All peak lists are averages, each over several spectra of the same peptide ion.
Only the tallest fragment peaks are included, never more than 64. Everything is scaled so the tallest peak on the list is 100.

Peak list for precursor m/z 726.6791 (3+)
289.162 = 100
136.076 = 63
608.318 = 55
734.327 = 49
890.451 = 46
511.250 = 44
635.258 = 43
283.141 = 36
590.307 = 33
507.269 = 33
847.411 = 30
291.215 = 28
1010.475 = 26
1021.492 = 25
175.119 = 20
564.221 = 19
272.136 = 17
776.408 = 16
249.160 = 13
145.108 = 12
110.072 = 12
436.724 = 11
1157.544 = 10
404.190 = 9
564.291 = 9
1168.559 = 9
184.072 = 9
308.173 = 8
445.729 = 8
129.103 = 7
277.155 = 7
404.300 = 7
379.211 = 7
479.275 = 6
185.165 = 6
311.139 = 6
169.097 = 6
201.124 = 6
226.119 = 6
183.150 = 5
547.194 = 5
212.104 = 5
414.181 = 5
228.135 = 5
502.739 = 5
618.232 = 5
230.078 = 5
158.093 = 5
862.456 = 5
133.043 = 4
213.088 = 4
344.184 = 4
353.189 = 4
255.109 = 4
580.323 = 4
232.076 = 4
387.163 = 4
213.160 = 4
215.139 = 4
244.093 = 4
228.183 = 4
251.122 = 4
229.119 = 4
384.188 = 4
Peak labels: 133.04 imm. C(cam), 136.08 imm. Y, 145.11 tag ion, 158.09 y1-NH3, 169.10 PA internal, 175.12 y1, 185.17 IV-CO internal, 213.16 IV internal, 230.08 DN internal, 232.08 AC[Carbamidomethyl] internal, 249.16 YI-CO internal, 272.14 y2-NH3, 277.16 YI internal, 283.14 PAN internal, 289.16 y2, 308.17 b1, 311.14 FY internal, 379.21 b2, 384.19 TPAN internal, 387.16 y3-NH3, 404.19 y3, 414.18 PANM internal, 479.28 a3, 507.27 b3, 547.19 y4-NH3, 564.22 y4, 580.32 a4, 590.31 b4-H2O, 608.32 b4, 618.23 y5-NH3, 635.26 y5, 734.33 y6, 776.41 b6, 847.41 y7, 862.46 a7, 890.45 b7, 1010.48 y8, 1021.49 b8, 1157.54 y9, 1168.56 b9
Likeliest peptide: [iTRAQ4plex]-YAQTPANMFYIVAC[Carbamidomethyl]DNR (confidence 99%)
Modified residues: an iTRAQ 4-plex tag on the N-terminus and carbamidomethylation on C14; Chemical formula: C93[13C]3H144N25[15N]O28S2; Share of listed intensity explained: 79%; Bonds covered: 15 of 16

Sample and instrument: The sample analysed here came from Plasmodium falciparum. Fragmentation = HCD.